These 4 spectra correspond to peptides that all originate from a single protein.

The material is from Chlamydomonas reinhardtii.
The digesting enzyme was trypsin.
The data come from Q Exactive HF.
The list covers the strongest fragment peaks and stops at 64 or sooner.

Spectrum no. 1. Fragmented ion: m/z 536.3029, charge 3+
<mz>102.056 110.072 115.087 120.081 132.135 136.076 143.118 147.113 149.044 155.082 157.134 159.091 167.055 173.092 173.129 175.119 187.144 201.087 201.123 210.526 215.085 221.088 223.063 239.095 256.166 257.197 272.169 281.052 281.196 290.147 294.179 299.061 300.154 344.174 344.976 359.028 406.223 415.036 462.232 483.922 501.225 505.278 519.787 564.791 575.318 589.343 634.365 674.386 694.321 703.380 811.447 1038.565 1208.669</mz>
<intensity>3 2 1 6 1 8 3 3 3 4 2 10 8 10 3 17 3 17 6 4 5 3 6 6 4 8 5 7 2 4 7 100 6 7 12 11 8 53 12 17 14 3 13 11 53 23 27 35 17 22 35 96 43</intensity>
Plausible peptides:
1) AEVVGLGGLHVIGTER (confidence 99%)
What each peak is: imm E at 102.056, imm H at 110.072, a2 at 173.092, y1 at 175.119, b2 at 201.087, int. VVG at 256.166, b3 at 300.154, y7++ at 406.223, y4 at 462.232, y10++ at 519.787, y5 at 575.318, y6 at 674.386, y7 at 811.447, y10 at 1038.565, y12 at 1208.669

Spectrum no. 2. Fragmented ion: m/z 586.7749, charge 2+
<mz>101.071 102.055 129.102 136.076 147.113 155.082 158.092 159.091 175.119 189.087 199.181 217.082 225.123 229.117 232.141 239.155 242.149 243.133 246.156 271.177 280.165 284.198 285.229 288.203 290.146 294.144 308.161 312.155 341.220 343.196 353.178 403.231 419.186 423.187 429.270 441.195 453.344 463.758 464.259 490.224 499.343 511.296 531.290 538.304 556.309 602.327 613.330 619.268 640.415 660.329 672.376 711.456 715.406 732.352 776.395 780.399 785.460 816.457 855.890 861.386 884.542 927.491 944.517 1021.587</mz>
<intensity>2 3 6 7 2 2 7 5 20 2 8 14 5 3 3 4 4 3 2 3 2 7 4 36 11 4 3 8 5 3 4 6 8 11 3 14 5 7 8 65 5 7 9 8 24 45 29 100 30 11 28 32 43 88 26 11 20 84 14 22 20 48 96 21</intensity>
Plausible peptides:
1) (pyro)-QLSELEAEDR (confidence 99%)
What each peak is: imm Q at 101.071, imm E at 102.055, y1-NH3 at 158.092, y1 at 175.119, b2 at 225.123, y2 at 290.146, b3-H2O at 294.144, b3 at 312.155, y3 at 419.186, b4-H2O at 423.187, b4 at 441.195, y4 at 490.224, y5 at 619.268, y6 at 732.352, y7 at 861.386
Probably mixed in: LIQTLAQDLR (2+), giving y2 at 288.203, y3 at 403.231, y4 at 531.290, y5 at 602.327, y6 at 715.406, y7 at 816.457, y8 at 944.517

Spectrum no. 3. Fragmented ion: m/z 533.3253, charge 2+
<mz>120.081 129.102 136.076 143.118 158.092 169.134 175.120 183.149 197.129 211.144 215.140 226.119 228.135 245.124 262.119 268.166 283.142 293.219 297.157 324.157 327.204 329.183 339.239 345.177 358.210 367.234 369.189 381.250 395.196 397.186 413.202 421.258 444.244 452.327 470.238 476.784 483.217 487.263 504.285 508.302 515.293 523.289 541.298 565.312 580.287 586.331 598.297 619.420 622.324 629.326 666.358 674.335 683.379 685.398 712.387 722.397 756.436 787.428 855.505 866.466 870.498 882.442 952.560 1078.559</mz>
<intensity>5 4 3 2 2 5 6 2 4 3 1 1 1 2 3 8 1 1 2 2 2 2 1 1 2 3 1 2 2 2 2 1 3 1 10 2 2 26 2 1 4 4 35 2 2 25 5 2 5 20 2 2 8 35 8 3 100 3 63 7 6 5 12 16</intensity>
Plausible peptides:
1) LPVAVVPTNR (confidence 99%)
What each peak is: y1-NH3 at 158.092, int. PV-CO at 169.134, y1 at 175.120, a2 at 183.149, int. PV at 197.129, b2 at 211.144, int. PVA at 268.166, int. PVAV at 367.234, b4 at 381.250, y4-NH3 at 470.238, y9++ at 476.784, y4 at 487.263, y5 at 586.331, y6 at 685.398, y7 at 756.436, y8 at 855.505, y9 at 952.560

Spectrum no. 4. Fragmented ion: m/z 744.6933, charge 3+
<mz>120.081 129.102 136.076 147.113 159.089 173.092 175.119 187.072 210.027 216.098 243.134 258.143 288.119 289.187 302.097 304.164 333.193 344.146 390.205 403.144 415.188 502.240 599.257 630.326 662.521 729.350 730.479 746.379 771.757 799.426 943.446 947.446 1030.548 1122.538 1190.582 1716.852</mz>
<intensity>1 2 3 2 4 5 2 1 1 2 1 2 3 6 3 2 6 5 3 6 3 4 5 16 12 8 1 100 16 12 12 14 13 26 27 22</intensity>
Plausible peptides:
1) TADDILEANVDKSTEPAEWK (confidence 99%)
What each peak is: y1-H2O at 129.102, y1 at 147.113, imm W at 159.089, b2 at 173.092, b3 at 288.119, int. ADD at 302.097, y2 at 333.193, int. DDI at 344.146, b4 at 403.144, y5 at 630.326, y13-NH3++ at 729.350, b9 at 943.446, y8 at 947.446, y10 at 1190.582, y15 at 1716.852

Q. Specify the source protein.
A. Protein translocase subunit SecA (CHLRE_12g517900v5, A0A2K3D3X9).

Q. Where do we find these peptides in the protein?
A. LPVAVVPTNR (456-465), QLSELEAEDR (644-653), AEVVGLGGLHVIGTER (691-706), TADDILEANVDKSTEPAEWK (827-846).

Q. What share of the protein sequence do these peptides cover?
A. The peptides cover 56 of the 1029 residues, i.e. 5%.